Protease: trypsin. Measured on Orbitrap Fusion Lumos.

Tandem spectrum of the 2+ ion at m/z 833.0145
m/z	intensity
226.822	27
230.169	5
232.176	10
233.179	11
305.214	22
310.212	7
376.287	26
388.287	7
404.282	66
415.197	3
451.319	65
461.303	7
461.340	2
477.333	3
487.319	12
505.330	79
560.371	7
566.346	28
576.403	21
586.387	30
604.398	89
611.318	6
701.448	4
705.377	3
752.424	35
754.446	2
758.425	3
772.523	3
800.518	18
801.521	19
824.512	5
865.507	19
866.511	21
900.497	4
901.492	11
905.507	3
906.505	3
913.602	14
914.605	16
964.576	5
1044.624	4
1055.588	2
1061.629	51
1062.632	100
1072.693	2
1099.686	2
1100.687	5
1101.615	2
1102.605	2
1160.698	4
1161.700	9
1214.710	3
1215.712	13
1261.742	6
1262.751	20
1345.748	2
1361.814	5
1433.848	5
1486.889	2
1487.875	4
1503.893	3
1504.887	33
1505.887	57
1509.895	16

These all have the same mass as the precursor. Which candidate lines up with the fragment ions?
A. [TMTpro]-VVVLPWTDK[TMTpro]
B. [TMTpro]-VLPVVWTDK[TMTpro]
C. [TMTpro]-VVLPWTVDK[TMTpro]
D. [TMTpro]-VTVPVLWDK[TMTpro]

It is D, [TMTpro]-VTVPVLWDK[TMTpro].

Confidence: 99%
Fragment matches:
whole tag: 305.214
PVL internal: 310.212
a1: 376.287
b1: 404.282
LWD internal: 415.197
y1: 451.319
a2: 477.333
b2-H2O: 487.319
b2: 505.330
y2: 566.346
a3: 576.403
b3-H2O: 586.387
b3: 604.398
PVLWD internal: 611.318
b4: 701.448
y3: 752.424
a5: 772.523
b5: 800.518
y4: 865.507
y4 iso1: 866.511
b6: 913.602
b6 iso1: 914.605
y5: 964.576
y6: 1061.629
b7: 1099.686
y7: 1160.698
b8: 1214.710
y8: 1261.742